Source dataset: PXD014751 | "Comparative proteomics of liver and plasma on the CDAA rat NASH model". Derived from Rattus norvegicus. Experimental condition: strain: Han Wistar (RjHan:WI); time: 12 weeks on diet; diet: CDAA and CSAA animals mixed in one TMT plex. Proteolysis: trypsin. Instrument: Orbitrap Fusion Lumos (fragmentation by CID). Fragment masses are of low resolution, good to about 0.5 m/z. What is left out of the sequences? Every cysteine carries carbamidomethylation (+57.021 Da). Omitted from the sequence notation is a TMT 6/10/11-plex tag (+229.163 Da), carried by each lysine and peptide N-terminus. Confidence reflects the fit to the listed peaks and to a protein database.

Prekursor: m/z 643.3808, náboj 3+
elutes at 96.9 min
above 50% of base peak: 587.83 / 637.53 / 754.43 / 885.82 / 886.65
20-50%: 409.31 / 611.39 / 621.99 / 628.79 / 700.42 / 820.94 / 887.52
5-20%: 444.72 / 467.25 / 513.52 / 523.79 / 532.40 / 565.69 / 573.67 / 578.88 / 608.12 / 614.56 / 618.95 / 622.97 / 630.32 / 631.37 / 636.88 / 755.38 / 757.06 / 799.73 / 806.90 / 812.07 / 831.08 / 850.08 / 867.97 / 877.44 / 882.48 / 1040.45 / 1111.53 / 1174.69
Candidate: TKEAGTQPQLQIR
Probability: 99%
Theoretical neutral mass: 1927.1257 Da | Matched intensity: 51% | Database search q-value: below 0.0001 | Taxon: Rattus norvegicus | Precursor neutral mass: 1927.121 Da
Ion assignments:
754.43,y6+
882.48,y7+
1040.45,y9+
1111.53,y10+
799.73,y12++
409.31,b3++
444.72,b4++
523.79,b6++
1174.69,b7+
587.83,b7++
700.42,b9++
757.06,b10++
820.94,b11++
877.44,b12++
578.88,b7-H2O++
812.07,b11-H2O++
637.53,parent-H2O+++
755.38,y6+ iso1